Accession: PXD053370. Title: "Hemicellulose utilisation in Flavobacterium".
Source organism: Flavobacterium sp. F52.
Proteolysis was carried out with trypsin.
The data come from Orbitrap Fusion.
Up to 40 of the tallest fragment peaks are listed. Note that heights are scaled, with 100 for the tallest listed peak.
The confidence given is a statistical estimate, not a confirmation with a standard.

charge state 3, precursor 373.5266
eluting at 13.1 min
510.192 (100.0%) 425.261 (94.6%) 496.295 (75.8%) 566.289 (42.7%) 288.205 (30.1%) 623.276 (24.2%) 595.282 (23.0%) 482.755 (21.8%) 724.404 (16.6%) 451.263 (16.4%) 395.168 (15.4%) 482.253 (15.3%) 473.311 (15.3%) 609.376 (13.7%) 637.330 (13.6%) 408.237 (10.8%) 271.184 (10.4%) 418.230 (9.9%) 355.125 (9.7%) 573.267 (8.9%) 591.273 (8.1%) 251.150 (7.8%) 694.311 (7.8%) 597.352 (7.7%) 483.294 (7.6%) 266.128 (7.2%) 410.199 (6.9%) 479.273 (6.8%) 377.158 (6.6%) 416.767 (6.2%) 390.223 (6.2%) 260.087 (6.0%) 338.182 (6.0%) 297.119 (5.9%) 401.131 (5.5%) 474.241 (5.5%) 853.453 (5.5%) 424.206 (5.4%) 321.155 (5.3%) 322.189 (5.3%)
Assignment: HQEDLAHIR
Estimated probability: 99%
Lower-ranked matches: none close
Monoisotopic mass: 1117.5629 Da
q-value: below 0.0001
Residues whose order the peaks leave open: H1-Q2, I8-R9
Peak labels: {"251.150": "int(HI)", "266.128": "b2", "288.205": "y2", "322.189": "int(LAH)", "377.158": "b3-18", "395.168": "b3", "408.237": "y3-17", "418.230": "y7-18^2", "425.261": "y3", "479.273": "y4-17", "482.253": "y8-18^2", "482.755": "y8-17^2", "496.295": "y4", "510.192": "b4", "595.282": "a5", "609.376": "y5", "623.276": "b5", "694.311": "b6", "724.404": "y6", "853.453": "y7"}